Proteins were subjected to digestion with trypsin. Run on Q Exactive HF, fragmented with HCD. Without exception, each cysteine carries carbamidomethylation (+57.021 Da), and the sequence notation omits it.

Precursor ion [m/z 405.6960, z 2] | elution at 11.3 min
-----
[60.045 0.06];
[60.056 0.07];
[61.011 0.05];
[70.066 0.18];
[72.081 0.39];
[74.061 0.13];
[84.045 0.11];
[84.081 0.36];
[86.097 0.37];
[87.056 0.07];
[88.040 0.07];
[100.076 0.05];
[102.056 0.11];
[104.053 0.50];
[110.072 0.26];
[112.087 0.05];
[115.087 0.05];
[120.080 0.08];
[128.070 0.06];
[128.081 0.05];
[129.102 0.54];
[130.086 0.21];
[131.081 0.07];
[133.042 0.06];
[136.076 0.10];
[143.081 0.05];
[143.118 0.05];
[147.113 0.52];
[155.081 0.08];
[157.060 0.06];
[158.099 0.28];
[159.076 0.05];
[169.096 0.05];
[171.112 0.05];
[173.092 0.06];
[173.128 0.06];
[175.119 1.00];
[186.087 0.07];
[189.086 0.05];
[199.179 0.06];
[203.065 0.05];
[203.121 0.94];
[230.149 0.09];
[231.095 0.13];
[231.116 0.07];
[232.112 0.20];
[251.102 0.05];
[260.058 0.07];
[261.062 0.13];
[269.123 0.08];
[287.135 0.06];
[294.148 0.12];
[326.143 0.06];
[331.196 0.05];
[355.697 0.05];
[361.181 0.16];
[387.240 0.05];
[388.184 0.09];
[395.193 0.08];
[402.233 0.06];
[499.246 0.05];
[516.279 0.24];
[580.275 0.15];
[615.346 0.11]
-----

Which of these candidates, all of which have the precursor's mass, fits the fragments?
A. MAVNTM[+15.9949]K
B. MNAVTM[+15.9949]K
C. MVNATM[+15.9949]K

The answer is C. Matches among the b and y ions: 3 for A, 3 for B and 5 for C.

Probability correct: 95%
Ion assignments: {"immonium V": 72.081, "immonium T": 74.061, "immonium K-NH3": 84.081, "immonium N": 87.056, "immonium M": 104.053, "y1-H2O+": 129.102, "y1-NH3+": 130.086, "y1+": 147.113, "a2+": 203.121, "y2-CH4SO+": 230.149, "b2+": 231.116, "NAT-H2O internal": 269.123, "NAT internal": 287.135, "y2+": 294.148, "y3-CH4SO+": 331.196, "y3+": 395.193, "y4-CH4SO+": 402.233, "y5-CH4SO+": 516.279, "y5+": 580.275, "y6-CH4SO+": 615.346}